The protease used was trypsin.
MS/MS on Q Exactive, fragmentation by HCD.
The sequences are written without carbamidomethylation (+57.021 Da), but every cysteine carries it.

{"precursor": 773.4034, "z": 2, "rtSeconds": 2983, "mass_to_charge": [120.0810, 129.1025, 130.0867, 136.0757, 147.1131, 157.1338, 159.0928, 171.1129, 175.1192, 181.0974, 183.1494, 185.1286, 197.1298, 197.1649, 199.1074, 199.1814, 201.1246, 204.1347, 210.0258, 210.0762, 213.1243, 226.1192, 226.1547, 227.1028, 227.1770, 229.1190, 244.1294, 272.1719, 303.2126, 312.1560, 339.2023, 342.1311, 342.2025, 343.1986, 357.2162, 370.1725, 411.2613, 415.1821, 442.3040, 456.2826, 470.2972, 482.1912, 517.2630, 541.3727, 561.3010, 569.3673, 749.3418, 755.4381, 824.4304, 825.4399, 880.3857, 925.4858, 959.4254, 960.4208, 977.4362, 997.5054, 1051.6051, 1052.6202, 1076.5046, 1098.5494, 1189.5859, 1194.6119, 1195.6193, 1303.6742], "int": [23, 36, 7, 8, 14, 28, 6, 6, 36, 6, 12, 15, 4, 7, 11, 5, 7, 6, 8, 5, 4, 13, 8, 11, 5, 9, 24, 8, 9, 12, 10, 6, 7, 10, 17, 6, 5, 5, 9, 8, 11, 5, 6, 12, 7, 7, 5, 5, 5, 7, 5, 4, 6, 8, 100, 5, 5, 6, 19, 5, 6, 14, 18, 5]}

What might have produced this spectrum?
KDLLVPMSSTSPDR [confident]

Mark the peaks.
- 175.1192: y1+
- 197.1298: int. VP
- 199.1814: int. LL-CO
- 201.1246: int. DL-CO
- 226.1192: b2-H2O+
- 227.1028: b2-NH3+
- 227.1770: int. LL
- 229.1190: int. DL
- 244.1294: b2+
- 339.2023: b3-H2O+
- 342.2025: int. DLL
- 357.2162: b3+
- 370.1725: y3-NH3+
- 442.3040: a4+
- 470.2972: b4+
- 541.3727: a5+
- 569.3673: b5+
- 749.3418: y7+
- 880.3857: y8+
- 959.4254: y9-H2O+
- 977.4362: y9+
- 1076.5046: y10+
- 1189.5859: y11+

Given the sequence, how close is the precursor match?
Since the calculated m/z is 773.4007, the error works out to +3.5 ppm.

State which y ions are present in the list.
y1, y7, y8, y9, y10 and y11.

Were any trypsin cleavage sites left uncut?
n = 1; after K1.

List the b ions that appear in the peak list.
b2, b3, b4 and b5.